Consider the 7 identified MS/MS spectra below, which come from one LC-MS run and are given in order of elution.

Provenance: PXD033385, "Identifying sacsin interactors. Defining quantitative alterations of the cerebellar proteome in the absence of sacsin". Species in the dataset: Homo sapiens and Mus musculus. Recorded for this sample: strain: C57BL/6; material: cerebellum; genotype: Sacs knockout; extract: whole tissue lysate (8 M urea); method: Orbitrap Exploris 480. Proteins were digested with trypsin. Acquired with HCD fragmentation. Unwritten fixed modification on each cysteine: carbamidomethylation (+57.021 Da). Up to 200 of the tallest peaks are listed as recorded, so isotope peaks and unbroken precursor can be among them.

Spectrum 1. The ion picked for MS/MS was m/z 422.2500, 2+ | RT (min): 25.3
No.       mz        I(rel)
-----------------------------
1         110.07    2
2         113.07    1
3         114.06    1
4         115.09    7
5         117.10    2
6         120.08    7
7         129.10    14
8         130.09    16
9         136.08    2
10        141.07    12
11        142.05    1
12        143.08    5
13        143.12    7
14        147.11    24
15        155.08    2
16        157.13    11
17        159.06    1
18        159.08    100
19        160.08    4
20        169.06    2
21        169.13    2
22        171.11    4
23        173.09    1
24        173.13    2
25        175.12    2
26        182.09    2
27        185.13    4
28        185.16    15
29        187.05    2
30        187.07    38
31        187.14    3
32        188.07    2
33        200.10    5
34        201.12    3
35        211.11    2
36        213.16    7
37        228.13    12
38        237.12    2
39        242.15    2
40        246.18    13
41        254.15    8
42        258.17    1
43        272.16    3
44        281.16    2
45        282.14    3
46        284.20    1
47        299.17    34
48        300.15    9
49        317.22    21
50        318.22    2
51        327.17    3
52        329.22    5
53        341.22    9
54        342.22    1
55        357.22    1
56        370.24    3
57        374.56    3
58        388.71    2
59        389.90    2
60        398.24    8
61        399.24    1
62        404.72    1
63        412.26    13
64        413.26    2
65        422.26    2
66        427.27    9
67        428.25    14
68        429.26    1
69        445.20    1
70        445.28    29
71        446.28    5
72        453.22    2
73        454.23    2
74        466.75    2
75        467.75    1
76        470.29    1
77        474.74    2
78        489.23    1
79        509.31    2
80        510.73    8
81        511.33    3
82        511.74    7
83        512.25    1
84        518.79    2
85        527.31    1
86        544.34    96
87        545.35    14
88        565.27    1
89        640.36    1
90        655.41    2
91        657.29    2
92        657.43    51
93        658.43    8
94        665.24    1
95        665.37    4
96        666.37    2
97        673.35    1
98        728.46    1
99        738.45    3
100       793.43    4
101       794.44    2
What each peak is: 159.08 a2 | 544.34 y5 | 657.43 y6 | 187.07 b2 | 299.17 internal VQA | 445.28 y4 | 147.11 y1 | 317.22 y3 | 130.09 y1-NH3 | 185.16 internal IV-CO | 545.35 y5 isotope | 428.25 y4-NH3 | 129.10 y1-H2O | 246.18 y2 | 412.26 internal AIVQ | 228.13 internal VQ | 157.13 internal AI-CO | 300.15 b3 | 341.22 internal IVQ | 427.27 y4-H2O | 658.43 y6 isotope | 398.24 internal VQAV | 143.12 internal AV-CO | 213.16 internal IV | 329.22 y6^2+ | 446.28 y4 isotope | 200.10 internal QA | 171.11 internal AV | 160.08 a2 isotope | 185.13 internal AI | 272.16 a3 | 282.14 b3-H2O | 413.26 internal AIVQ isotope | 318.22 y3 isotope | 169.06 b2-H2O | 188.07 b2 isotope | 728.46 y7 | 342.22 internal IVQ isotope | 429.26 y4-NH3 isotope
Match: DAIVQAVK, probability 99%
Explained intensity: 79% | From protein: Transketolase (Tkt, P40142) | Residues: 610-617

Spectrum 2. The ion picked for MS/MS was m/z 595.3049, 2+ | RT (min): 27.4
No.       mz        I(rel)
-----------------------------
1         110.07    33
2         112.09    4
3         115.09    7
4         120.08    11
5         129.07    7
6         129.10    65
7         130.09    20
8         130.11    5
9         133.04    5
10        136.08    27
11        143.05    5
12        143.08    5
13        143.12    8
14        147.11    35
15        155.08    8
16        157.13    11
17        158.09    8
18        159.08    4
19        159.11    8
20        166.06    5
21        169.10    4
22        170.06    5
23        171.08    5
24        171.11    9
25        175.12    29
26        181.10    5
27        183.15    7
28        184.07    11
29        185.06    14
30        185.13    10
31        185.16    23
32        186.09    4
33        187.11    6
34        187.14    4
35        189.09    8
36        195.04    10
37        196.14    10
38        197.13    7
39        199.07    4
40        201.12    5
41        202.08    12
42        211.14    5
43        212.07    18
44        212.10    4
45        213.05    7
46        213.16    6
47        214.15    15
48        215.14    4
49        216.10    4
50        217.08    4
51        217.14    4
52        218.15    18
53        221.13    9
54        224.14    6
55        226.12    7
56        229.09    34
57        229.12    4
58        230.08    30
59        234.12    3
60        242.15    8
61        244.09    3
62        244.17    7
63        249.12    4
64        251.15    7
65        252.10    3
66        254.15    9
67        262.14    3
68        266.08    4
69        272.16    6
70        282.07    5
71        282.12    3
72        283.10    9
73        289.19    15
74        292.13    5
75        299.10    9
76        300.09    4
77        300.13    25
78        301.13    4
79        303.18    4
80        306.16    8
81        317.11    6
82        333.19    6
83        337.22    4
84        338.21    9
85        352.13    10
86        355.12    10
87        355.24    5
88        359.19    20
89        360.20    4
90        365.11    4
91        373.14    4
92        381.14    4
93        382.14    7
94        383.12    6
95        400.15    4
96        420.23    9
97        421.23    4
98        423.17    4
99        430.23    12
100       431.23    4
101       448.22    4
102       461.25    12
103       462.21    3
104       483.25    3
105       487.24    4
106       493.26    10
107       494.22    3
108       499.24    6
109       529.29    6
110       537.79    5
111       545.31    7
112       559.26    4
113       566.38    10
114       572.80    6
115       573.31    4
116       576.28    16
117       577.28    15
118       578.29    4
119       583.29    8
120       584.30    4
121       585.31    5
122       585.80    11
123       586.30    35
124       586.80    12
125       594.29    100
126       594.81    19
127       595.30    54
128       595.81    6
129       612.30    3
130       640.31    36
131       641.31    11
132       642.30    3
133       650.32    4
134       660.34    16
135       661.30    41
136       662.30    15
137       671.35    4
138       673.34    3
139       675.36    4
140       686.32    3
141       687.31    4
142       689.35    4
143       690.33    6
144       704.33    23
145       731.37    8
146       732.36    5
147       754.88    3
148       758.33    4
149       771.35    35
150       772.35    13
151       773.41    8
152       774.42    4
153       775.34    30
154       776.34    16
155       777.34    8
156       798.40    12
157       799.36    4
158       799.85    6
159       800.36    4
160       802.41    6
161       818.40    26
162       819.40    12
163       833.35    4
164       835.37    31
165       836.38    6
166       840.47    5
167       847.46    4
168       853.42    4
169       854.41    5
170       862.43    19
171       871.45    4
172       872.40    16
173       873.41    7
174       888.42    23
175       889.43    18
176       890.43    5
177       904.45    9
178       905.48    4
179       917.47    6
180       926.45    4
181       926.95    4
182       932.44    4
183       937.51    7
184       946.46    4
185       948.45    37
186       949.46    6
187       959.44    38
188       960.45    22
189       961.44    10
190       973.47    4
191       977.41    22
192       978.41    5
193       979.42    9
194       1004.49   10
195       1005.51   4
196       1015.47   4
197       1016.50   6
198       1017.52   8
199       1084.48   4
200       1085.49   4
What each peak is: 948.45 y8 | 586.30 precursor-H2O^2+ | 835.37 y7 | 175.12 y1 | 704.33 y6 | 576.28 y5 | 214.15 a2 | 461.25 y4 | 586.80 precursor-H2O^2+ isotope | 338.21 b3-NH3 | 242.15 b2 | 158.09 y1-NH3 | 224.14 b2-H2O | 836.38 y7 isotope | 949.46 y8 isotope | 355.24 b3 | 112.09 immonium R-NH3 | 687.31 y6-NH3 | 303.18 y2 | 337.22 b3-H2O | 686.32 y6-H2O
Match: QLLMQDGTQR, probability 99%
Explained intensity: 13% | From protein: Mitochondrial glutamate carrier 2 (Slc25a18, Q9DB41) | Residues: 96-105
Further peaks fit a co-eluting peptide: DNSTMGYMAAK, charge 2, m/z 594.75; its peaks: 147.11 y1 | 218.15 y2 | 230.08 b2 | 289.19 y3 | 317.11 b3 | 583.29 y5 | 640.31 y6 | 771.35 y7 | 872.40 y8

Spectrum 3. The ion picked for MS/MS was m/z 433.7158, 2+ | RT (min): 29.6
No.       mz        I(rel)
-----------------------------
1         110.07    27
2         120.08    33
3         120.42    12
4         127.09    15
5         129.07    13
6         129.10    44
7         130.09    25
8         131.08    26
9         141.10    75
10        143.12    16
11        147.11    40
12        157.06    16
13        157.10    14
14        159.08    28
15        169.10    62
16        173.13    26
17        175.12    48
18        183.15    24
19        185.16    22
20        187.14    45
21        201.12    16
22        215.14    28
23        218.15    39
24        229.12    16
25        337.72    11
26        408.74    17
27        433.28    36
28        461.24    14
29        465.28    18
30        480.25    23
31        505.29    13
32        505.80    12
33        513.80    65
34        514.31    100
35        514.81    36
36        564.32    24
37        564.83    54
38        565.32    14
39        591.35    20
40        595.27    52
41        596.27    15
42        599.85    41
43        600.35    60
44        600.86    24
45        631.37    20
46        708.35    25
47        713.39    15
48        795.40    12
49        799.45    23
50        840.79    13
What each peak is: 595.27 y5 | 129.10 y1-H2O | 147.11 y1 | 218.15 y2 | 120.08 immonium F | 159.08 b2 | 131.08 a2 | 708.35 y6 | 130.09 y1-NH3 | 480.25 y4 | 201.12 y2-NH3
Match: ASLDFDAK, probability 99%
Explained intensity: 24% | From protein: PH and SEC7 domain-containing protein 3 (Psd3, Q2PFD7) | Residues: 75-82

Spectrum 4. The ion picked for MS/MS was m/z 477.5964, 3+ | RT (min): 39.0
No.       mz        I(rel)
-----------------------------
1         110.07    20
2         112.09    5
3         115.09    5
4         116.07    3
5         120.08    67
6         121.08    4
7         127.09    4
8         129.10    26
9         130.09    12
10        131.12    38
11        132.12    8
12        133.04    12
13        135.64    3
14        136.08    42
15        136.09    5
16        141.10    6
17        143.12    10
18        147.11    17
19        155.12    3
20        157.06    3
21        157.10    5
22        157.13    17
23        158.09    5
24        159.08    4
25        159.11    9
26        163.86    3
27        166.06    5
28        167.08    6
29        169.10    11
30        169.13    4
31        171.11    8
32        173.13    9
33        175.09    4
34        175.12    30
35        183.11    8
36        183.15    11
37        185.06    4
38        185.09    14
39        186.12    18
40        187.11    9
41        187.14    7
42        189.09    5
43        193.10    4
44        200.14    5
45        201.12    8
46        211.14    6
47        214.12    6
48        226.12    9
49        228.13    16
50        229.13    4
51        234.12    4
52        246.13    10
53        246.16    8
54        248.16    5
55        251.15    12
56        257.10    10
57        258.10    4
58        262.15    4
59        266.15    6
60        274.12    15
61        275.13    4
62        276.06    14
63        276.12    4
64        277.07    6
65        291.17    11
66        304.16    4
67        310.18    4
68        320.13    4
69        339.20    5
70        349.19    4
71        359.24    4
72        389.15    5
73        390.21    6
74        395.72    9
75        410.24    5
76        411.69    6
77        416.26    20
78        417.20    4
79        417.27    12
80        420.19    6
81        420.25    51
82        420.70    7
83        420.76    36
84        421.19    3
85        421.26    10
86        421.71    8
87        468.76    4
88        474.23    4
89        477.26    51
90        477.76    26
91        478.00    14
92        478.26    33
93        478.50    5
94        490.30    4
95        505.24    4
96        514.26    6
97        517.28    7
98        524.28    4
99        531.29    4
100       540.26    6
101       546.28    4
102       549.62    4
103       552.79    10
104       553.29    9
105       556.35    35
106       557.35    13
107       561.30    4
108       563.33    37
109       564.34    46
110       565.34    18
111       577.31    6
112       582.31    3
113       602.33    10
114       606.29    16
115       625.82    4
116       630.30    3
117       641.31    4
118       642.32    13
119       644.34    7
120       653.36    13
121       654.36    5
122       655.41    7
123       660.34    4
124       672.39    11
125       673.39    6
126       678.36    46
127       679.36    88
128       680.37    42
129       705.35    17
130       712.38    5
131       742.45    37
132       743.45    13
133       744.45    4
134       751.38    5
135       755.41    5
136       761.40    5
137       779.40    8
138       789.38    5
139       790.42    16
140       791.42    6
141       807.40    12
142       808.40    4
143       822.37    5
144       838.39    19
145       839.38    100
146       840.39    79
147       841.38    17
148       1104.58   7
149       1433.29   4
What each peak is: 136.08 immonium Y | 175.12 y1 | 110.07 immonium H | 186.12 y3-H2O^2+ | 790.42 y6 | 228.13 b2 | 653.36 y5 | 602.33 y11^2+ | 552.79 y10^2+ | 395.72 y6^2+ | 553.29 y10^2+ isotope | 1104.58 y10 | 791.42 y6 isotope | 200.14 a2 | 158.09 y1-NH3 | 112.09 immonium R-NH3 | 761.40 b8-NH3 | 654.36 y5 isotope | 490.30 y4 | 310.18 b3-NH3 | 524.28 y9^2+
Match: LNVGGSLHYTTLR, probability 99%
Explained intensity: 13%

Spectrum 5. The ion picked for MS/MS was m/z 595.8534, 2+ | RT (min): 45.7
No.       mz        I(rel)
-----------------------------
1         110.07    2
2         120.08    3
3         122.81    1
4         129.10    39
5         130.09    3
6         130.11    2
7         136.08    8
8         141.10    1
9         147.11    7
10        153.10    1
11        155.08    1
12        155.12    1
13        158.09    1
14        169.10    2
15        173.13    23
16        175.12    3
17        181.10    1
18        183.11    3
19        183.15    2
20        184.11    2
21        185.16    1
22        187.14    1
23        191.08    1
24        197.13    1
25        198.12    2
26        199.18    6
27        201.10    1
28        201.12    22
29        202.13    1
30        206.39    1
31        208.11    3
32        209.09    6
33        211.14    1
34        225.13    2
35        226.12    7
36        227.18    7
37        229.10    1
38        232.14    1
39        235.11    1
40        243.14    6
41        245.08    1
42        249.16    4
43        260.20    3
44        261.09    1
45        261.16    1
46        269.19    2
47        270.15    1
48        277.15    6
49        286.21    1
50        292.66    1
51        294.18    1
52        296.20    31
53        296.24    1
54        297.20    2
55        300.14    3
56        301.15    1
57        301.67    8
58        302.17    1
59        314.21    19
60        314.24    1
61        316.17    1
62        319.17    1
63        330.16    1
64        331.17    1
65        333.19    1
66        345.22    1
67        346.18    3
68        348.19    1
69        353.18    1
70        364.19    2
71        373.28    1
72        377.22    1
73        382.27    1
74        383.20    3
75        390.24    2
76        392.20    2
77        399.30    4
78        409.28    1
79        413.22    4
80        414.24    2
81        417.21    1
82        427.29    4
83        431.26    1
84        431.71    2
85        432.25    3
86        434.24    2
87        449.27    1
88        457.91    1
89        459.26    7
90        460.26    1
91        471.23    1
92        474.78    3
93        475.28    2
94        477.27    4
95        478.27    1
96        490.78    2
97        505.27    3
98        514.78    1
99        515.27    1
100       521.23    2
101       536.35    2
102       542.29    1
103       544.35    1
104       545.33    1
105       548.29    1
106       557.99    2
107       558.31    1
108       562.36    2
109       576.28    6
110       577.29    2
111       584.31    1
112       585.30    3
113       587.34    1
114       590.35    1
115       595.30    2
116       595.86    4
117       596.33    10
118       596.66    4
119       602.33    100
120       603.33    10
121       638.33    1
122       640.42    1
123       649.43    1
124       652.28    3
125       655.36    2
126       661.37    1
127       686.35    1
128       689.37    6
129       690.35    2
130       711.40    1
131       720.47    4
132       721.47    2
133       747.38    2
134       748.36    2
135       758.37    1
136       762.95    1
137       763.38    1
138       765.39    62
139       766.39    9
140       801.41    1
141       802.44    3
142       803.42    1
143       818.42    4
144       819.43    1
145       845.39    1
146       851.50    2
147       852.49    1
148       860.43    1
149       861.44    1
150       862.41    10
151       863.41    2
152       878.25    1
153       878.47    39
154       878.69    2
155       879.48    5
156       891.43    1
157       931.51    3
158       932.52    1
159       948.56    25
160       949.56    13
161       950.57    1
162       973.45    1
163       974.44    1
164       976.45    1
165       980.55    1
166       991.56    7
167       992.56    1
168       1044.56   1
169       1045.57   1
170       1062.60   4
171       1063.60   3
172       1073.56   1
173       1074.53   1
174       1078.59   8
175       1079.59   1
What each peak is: 129.10 y1-H2O | 948.56 y8 | 949.56 y8 isotope | 136.08 immonium Y | 226.12 b2-NH3 | 147.11 y1 | 243.14 b2 | 1062.60 y9 | 818.42 b7 | 720.47 y6 | 595.86 precursor^2+ | 130.09 y1-NH3 | 260.20 y2 | 931.51 b8 | 1063.60 y9 isotope | 474.78 y8^2+ | 851.50 y7 | 655.36 b6 | 536.35 y4 | 130.11 y1-H2O isotope | 721.47 y6 isotope | 225.13 b2-H2O | 649.43 y5 | 932.52 b8 isotope | 373.28 y3 | 950.57 y8 2nd isotope | 819.43 b7 isotope | 587.34 precursor-NH3^2+ | 1045.57 y9-NH3 | 801.41 b7-NH3 | 638.33 b6-NH3
Match: KNPMALYILK, probability 90%
Explained intensity: 21%
Further peaks fit a co-eluting peptide: LSILYPATTGR, charge 2, m/z 596.34; its peaks: 175.12 y1 | 201.12 b2 | 232.14 y2 | 314.21 b3 | 333.19 y3 | 427.29 b4 | 434.24 y4 | 505.27 y5 | 602.33 y6 | 765.39 y7 | 878.47 y8 | 991.56 y9 | 1078.59 y10

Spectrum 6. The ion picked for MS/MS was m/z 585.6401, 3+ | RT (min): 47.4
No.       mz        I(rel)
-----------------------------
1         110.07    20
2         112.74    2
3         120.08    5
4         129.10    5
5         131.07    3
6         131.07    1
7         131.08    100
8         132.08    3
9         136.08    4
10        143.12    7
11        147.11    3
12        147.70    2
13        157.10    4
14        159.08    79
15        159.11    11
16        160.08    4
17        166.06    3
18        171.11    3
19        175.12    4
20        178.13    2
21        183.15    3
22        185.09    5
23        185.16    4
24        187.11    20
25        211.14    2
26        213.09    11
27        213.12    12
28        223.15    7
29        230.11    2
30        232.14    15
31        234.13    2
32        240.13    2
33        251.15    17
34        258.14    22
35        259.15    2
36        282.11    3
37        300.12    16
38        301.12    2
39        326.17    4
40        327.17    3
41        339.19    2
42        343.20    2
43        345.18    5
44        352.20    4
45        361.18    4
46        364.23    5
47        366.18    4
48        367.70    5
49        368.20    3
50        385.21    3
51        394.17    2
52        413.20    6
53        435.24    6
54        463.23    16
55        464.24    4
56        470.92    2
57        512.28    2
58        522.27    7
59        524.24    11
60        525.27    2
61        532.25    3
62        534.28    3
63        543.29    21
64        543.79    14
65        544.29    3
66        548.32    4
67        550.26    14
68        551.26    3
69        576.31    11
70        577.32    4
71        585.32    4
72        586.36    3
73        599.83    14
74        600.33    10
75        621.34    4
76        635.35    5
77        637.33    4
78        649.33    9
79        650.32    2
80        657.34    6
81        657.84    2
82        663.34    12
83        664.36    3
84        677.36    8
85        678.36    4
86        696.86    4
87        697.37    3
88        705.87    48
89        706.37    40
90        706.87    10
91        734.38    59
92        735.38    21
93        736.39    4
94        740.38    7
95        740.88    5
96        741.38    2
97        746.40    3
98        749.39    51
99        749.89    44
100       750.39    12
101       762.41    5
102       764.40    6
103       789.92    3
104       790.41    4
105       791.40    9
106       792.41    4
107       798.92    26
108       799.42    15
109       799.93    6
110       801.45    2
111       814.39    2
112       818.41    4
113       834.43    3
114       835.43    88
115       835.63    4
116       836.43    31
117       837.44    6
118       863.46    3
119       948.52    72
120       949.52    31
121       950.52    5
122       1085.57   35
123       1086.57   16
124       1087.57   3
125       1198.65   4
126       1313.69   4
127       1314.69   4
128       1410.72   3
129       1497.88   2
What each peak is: 131.08 a2 | 835.43 y7 | 159.08 b2 | 948.52 y8 | 734.38 y6 | 749.39 y13^2+ | 705.87 y12^2+ | 749.89 y13^2+ isotope | 706.37 y12^2+ isotope | 1085.57 y9 | 836.43 y7 isotope | 949.52 y8 isotope | 798.92 y14^2+ | 258.14 b3 | 735.38 y6 isotope | 543.29 y9^2+ | 110.07 immonium H | 187.11 internal VS | 251.15 internal LH | 1086.57 y9 isotope | 463.23 internal PDLH | 300.12 internal SPD | 232.14 y2 | 799.42 y14^2+ isotope | 599.83 y10^2+ | 543.79 y9^2+ isotope | 750.39 y13^2+ 2nd isotope | 576.31 internal PDLHI | 159.11 internal VS-CO | 213.09 internal PD | 524.24 y4 | 706.87 y12^2+ 2nd isotope | 600.33 y10^2+ isotope | 677.36 internal PDLHIT | 223.15 internal LH-CO | 143.12 internal AV-CO | 740.38 y13-H2O^2+ | 657.34 y11^2+ | 799.93 y14^2+ 2nd isotope | 413.20 internal SPDL | 837.44 y7 2nd isotope | 345.18 b4 | 740.88 y13-H2O^2+ isotope | 364.23 internal LHI | 367.70 y6^2+ | 950.52 y8 2nd isotope | 185.09 internal SP | 790.41 y14-NH3^2+ | 136.08 immonium Y | 577.32 internal PDLHI isotope | 366.18 internal DLH | 678.36 internal PDLHIT isotope | 696.86 y12-H2O^2+ | 736.39 y6 2nd isotope | 1314.69 y11 isotope | 352.20 internal HIT | 326.17 internal PDL | 160.08 b2 isotope | 175.12 y1 | 1198.65 y10 | 361.18 y3 | 1313.69 y11 | 157.10 internal SP-CO | 464.24 internal PDLH isotope | 637.33 y5 | 818.41 y7-NH3 | 171.11 internal AV | 183.15 internal PI-CO | 282.11 internal SPD-H2O | 368.20 y6^2+ isotope | 327.17 b4-H2O | 1087.57 y9 2nd isotope | 132.08 a2 isotope | 544.29 y9^2+ 2nd isotope | 789.92 y14-H2O^2+ | 240.13 b3-H2O | 211.14 internal PI | 741.38 y13-H2O^2+ 2nd isotope | 657.84 y11^2+ isotope | 301.12 internal SPD isotope | 259.15 b3 isotope
Match: SAVSPDLHITPIYEGR, probability 99%
Explained intensity: 86%

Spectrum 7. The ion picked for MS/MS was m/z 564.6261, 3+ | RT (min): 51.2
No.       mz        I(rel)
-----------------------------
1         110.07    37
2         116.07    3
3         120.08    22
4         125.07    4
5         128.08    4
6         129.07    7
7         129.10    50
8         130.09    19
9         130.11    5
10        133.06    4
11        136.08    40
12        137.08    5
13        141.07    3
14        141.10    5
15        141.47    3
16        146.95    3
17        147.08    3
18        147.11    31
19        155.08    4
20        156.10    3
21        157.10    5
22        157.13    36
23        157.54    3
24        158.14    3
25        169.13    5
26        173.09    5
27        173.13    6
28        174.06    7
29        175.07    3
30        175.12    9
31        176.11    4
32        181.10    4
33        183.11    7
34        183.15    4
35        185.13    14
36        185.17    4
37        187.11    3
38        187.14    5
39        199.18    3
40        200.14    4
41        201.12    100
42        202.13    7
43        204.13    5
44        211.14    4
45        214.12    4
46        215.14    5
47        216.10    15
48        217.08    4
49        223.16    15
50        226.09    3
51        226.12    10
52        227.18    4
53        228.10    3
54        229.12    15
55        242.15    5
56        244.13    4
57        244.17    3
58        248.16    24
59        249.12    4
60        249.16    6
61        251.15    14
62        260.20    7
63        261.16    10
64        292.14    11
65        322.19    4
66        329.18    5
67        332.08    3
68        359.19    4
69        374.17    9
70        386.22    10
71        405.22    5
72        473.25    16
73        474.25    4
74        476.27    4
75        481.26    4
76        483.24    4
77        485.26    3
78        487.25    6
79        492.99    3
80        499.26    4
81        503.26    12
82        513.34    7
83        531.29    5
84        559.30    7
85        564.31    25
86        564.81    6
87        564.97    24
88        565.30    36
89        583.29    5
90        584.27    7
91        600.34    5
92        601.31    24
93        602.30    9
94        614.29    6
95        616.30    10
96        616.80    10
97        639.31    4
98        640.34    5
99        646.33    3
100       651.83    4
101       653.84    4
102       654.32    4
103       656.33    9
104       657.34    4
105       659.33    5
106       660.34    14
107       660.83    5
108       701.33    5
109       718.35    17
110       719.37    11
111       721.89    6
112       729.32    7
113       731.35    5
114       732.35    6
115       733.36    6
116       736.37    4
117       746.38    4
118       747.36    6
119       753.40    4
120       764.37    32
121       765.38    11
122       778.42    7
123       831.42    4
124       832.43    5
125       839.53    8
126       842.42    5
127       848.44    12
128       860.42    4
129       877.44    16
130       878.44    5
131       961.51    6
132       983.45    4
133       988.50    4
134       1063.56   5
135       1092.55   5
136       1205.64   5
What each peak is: 136.08 immonium Y | 764.37 y6 | 601.31 y5 | 473.25 y4 | 503.26 y8^2+ | 386.22 y3 | 374.17 b4 | 175.12 y1 | 584.27 y5-NH3 | 487.25 b5 | 329.18 internal LSQ | 600.34 b6 | 1092.55 y9 | 583.29 y5-H2O | 137.08 immonium Y isotope | 1205.64 y10 | 988.50 y8-NH3 | 175.07 b2 | 147.08 a2
Match: SSQALLSQLYQSPNR, probability 99%
Explained intensity: 17%